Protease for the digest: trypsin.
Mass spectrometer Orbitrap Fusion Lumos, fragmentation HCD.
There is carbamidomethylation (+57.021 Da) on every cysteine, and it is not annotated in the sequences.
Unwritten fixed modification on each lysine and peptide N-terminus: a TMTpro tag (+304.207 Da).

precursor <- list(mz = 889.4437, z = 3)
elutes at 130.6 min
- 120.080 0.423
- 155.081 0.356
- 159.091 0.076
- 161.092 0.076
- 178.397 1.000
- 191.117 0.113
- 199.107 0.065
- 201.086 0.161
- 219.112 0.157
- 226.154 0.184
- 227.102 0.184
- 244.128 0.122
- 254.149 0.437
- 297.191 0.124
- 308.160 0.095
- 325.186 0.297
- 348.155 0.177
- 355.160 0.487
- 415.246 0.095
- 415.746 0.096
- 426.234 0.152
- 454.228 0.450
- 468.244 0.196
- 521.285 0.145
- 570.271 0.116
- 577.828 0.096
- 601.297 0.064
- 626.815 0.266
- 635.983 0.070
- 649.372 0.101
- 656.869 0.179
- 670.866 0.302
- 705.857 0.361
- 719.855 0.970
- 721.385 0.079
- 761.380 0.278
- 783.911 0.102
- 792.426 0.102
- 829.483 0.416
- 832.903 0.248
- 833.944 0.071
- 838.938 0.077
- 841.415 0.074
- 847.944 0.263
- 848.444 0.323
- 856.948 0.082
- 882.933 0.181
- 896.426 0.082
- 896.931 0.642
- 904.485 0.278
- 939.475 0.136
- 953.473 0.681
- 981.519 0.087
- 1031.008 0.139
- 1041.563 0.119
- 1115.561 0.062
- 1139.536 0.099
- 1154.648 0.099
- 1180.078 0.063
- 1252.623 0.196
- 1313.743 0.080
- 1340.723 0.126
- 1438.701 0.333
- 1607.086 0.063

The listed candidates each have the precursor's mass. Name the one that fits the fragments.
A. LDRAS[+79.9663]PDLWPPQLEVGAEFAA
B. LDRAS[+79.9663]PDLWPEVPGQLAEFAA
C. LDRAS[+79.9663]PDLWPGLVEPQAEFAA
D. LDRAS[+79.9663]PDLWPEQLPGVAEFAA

Candidate D. Matching the b and y ions to the spectrum gives 10 for A, 11 for B, 10 for C and 14 for D.

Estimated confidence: 99%
What each peak is:
ion	m/z
y2	161.092
y3	308.160
y8	761.380
b7	1139.536
b7++	570.271
b8	1252.623
b8++	626.815
b9	1438.701
b9++	719.855
b11++	832.903
b12++	896.931
b13++	953.473
b17++	1115.561
b18++	1180.078
b5-H3PO4	829.483
b5-H3PO4++	415.246
b7-H3PO4	1041.563
b7-H3PO4++	521.285
b8-H3PO4	1154.648
b8-H3PO4++	577.828
b9-H3PO4	1340.723
b9-H3PO4++	670.866
b11-H3PO4++	783.911
b12-H3PO4++	847.944
b13-H3PO4++	904.485
b15-H3PO4++	981.519
int PG	155.081
int FA-CO	191.117
int PE-CO	199.107
int AE	201.086
int FA	219.112
int PE	227.102
int PGV	254.149
int PGVA	325.186
int AEF	348.155
int PEQ	355.160
int PGVAE	454.228
int PEQL	468.244
int PGVAEF	601.297
imm. F	120.080
imm. W	159.091
b5-H3PO4++ isotope	415.746
b12-H3PO4++ isotope	848.444